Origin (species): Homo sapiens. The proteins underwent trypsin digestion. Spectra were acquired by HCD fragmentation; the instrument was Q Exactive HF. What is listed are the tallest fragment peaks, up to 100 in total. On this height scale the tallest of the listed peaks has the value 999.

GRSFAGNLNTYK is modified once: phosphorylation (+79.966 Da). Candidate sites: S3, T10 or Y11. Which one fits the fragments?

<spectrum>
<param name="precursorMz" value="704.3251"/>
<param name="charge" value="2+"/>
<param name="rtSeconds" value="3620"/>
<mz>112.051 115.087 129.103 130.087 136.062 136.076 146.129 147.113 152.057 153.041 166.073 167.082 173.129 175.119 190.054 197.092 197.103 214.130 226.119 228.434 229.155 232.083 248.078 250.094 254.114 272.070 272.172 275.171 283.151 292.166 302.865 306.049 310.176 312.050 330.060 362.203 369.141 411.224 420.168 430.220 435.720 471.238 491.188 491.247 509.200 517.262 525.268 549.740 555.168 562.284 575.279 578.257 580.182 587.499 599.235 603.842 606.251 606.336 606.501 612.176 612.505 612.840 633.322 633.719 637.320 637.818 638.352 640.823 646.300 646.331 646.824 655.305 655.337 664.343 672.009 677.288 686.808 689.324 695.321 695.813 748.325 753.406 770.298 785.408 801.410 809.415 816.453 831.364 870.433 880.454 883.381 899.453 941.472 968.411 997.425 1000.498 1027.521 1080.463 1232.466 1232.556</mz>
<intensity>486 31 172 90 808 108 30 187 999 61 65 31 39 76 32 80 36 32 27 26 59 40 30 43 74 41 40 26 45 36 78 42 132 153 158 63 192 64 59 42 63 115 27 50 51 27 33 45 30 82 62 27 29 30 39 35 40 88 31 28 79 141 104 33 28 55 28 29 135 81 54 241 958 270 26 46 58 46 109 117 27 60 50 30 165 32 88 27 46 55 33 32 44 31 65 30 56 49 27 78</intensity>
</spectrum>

The modification is placed on S3, which gives GRS(+79.97)FAGNLNTYK. S3, not T10, is consistent with y3+ at 411.224, b9+ at 997.425 and y9+ at 1027.521. Agreement with y2+ at 310.176, y3+ at 411.224 and b9+ at 997.425 is found for S3 but not for Y11.

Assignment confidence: very high, 99%
Fragment annotation:
y1-H2O+ 129.10
y1-NH3+ 130.09
imm Y 136.08
y1+ 147.11
b2-NH3+ 197.10
b2+ 214.13
b3-H3PO4+ 283.15
y2-H2O+ 292.17
y2+ 310.18
y3+ 411.22
b4-H3PO4+ 430.22
y4+ 525.27
b10++ 549.74
b5+ 599.24
y5+ 638.35
parent-H3PO4++ 655.34
parent-H2O++ 695.32
parent-NH3++ 695.81
b7+ 770.30
b8-H3PO4+ 785.41
y7+ 809.42
y8+ 880.45
b8+ 883.38
b9-H3PO4+ 899.45
b9+ 997.43
b10-H3PO4+ 1000.50
y9+ 1027.52
b10-H2O+ 1080.46